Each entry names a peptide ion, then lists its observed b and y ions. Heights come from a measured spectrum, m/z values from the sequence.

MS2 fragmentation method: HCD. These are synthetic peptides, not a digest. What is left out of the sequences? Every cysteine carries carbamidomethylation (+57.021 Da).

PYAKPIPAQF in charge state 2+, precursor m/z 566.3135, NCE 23
166.086 : 10 y(1)
261.123 : 13 b(2)
294.145 : 13 y(2)
332.160 : 7 b(3)
365.182 : 2 y(3)
384.226 : 1 b(7)^2+
419.745 : 5 b(8)^2+
460.255 : 7 b(4)
462.235 : 33 y(4)
483.774 : 100 b(9)^2+
517.787 : 1 y(9)^2+
557.308 : 8 b(5)
575.319 : 1 y(5)
670.392 : 34 b(6)
672.372 : 6 y(6)
767.445 : 2 b(7)
800.466 : 3 y(7)
838.482 : 18 b(8)
871.504 : 19 y(8)
966.541 : 8 b(9)
1034.567 : 8 y(9)

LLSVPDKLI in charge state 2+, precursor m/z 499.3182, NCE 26
132.102 : 9 y(1)
227.175 : 47 b(2)
245.186 : 3 y(2)
293.184 : 5 y(5)^2+
314.207 : 16 b(3)
342.718 : 1 y(6)^2+
373.281 : 5 y(3)
386.234 : 1 y(7)^2+
413.276 : 2 b(4)
433.771 : 3 b(8)^2+
442.776 : 2 y(8)^2+
488.308 : 1 y(4)
585.361 : 100 y(5)
684.429 : 10 y(6)
753.451 : 6 b(7)
771.461 : 76 y(7)
866.535 : 12 b(8)
884.545 : 7 y(8)

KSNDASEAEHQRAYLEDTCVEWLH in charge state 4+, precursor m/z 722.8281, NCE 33
156.077 : 100 y(1)
216.134 : 1 b(2)
269.161 : 24 y(2)
342.179 : 4 y(5)^2+
422.195 : 3 y(6)^2+
445.204 : 5 b(4)
451.876 : 2 b(12)^3+
455.240 : 11 y(3)
475.555 : 2 b(13)^3+
516.241 : 2 b(5)
529.910 : 6 b(14)^3+
530.232 : 3 y(8)^2+
535.231 : 2 b(10)^2+
567.604 : 4 b(15)^3+
584.283 : 14 y(4)
599.260 : 1 b(11)^2+
603.273 : 1 b(6)
607.286 : 1 y(14)^3+
610.619 : 5 b(16)^3+
648.961 : 11 b(17)^3+
677.311 : 3 b(12)^2+
682.643 : 4 b(18)^3+
683.351 : 10 y(5)
712.829 : 3 b(13)^2+
732.316 : 3 b(7)
794.361 : 10 b(14)^2+
803.353 : 2 b(8)
843.382 : 7 y(6)
846.396 : 1 y(13)^2+
850.903 : 5 b(15)^2+
915.424 : 6 b(16)^2+
932.396 : 3 b(9)
944.429 : 2 y(7)
972.938 : 10 b(17)^2+
1023.462 : 5 b(18)^2+
1043.476 : 2 y(16)^2+
1059.456 : 3 y(8)
1103.477 : 4 b(19)^2+
1188.499 : 1 y(9)
1217.532 : 3 b(21)^2+

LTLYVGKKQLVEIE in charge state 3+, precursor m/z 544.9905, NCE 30
148.060 : 100 y(1)
215.139 : 67 b(2)
261.145 : 37 y(2)
328.223 : 6 b(3)
390.187 : 4 y(3)
452.287 : 2 b(8)^2+
489.255 : 1 y(4)
491.286 : 9 b(4)
516.316 : 4 b(9)^2+
522.308 : 3 y(9)^2+
571.843 : 12 y(10)^2+
572.858 : 6 b(10)^2+
590.355 : 4 b(5)
602.340 : 1 y(5)
622.392 : 12 b(11)^2+
653.374 : 21 y(11)^2+
686.914 : 26 b(12)^2+
709.916 : 51 y(12)^2+
743.456 : 4 b(13)^2+
760.440 : 43 y(13)^2+
858.493 : 2 y(7)
1031.625 : 3 b(9)
1043.609 : 7 y(9)
1142.678 : 5 y(10)
1144.709 : 1 b(10)

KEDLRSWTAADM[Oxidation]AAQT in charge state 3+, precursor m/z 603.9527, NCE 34
120.066 : 21 y(1)
248.124 : 13 y(2)
258.145 : 2 b(2)
365.198 : 1 b(6)^2+
373.172 : 6 b(3)
458.238 : 2 b(7)^2+
486.256 : 1 b(4)
508.762 : 7 b(8)^2+
544.280 : 17 b(9)^2+
579.799 : 17 b(10)^2+
637.312 : 100 b(11)^2+
642.357 : 2 b(5)
710.830 : 35 b(12)^2+
729.389 : 1 b(6)
746.348 : 16 b(13)^2+
781.867 : 3 b(14)^2+
915.468 : 2 b(7)
1087.553 : 5 b(9)
1158.590 : 5 b(10)
1273.617 : 6 b(11)

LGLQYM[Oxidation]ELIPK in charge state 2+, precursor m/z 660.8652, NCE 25
147.113 : 3 y(1)
171.113 : 5 b(2)
244.166 : 100 y(2)
284.197 : 7 b(3)
357.250 : 13 y(3)
373.709 : 1 y(6)^2+
412.255 : 8 b(4)
455.241 : 1 y(7)^2+
470.334 : 2 y(4)
519.270 : 9 y(8)^2+
575.319 : 2 b(5)
575.812 : 12 y(9)^2+
599.376 : 4 y(5)
604.323 : 2 y(10)^2+
722.354 : 1 b(6)
746.412 : 8 y(6)
851.397 : 4 b(7)
909.475 : 24 y(7)
964.481 : 14 b(8)
1037.534 : 12 y(8)
1077.565 : 17 b(9)
1150.618 : 1 y(9)
1174.618 : 1 b(10)
1207.639 : 4 y(10)

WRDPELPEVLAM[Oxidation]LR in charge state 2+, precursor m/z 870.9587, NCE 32
175.119 : 30 y(1)
343.188 : 25 b(2)
458.215 : 100 b(3)
684.310 : 25 b(5)
797.394 : 24 b(6)
944.523 : 17 y(8)
1023.489 : 15 b(8)
1057.607 : 12 y(9)
1122.558 : 11 b(9)
1283.703 : 30 y(11)
1398.730 : 14 y(12)

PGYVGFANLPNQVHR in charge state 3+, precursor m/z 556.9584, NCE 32
155.081 : 20 b(2)
175.119 : 27 y(1)
312.178 : 12 y(2)
318.145 : 16 b(3)
375.704 : 32 y(6)^2+
411.246 : 5 y(3)
417.213 : 9 b(4)
432.246 : 6 y(7)^2+
474.235 : 10 b(5)
489.267 : 3 y(8)^2+
524.786 : 6 y(9)^2+
621.303 : 18 b(6)
626.831 : 6 y(11)^2+
653.348 : 17 y(5)
676.365 : 8 y(12)^2+
692.340 : 17 b(7)
750.401 : 100 y(6)
757.897 : 6 y(13)^2+
786.408 : 12 y(14)^2+
806.383 : 19 b(8)
863.485 : 7 y(7)
977.528 : 6 y(8)